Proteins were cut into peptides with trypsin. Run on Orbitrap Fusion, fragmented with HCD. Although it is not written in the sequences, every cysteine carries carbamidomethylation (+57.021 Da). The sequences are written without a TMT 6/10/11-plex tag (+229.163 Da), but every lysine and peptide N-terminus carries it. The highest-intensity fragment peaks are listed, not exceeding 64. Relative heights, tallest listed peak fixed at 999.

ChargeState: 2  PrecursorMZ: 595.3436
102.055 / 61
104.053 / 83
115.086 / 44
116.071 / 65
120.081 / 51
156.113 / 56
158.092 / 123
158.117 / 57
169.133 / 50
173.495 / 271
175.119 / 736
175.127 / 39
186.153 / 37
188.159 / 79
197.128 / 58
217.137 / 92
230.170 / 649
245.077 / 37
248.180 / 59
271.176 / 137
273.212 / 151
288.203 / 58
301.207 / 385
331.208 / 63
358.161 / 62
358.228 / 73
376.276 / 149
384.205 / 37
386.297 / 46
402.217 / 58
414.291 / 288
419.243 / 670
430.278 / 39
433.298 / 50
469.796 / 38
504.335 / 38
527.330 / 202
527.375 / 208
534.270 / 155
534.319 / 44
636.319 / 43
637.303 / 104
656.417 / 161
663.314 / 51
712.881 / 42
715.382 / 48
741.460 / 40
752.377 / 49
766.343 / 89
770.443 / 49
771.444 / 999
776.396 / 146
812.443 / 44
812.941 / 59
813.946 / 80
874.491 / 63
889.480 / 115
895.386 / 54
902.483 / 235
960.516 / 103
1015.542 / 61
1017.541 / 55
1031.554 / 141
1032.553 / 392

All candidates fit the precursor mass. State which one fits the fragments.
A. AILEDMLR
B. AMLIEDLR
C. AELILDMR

(A)

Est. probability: 0.99
Annotated peaks: 175.119 = y_1 | 288.203 = y_2 | 419.243 = y_3 | 534.270 = y_4 | 663.314 = y_5 | 776.396 = y_6 | 889.480 = y_7 | 301.207 = b_1 | 414.291 = b_2 | 527.375 = b_3 | 656.417 = b_4 | 771.444 = b_5 | 902.483 = b_6 | 158.092 = y_1-NH3 | 271.176 = y_2-NH3 | 402.217 = y_3-NH3 | 273.212 = a_1 | 386.297 = a_2 | 874.491 = a_6 | 245.077 = internal ED | 358.161 = internal LED | 102.055 = E immonium | 104.053 = M immonium | 230.170 = whole tag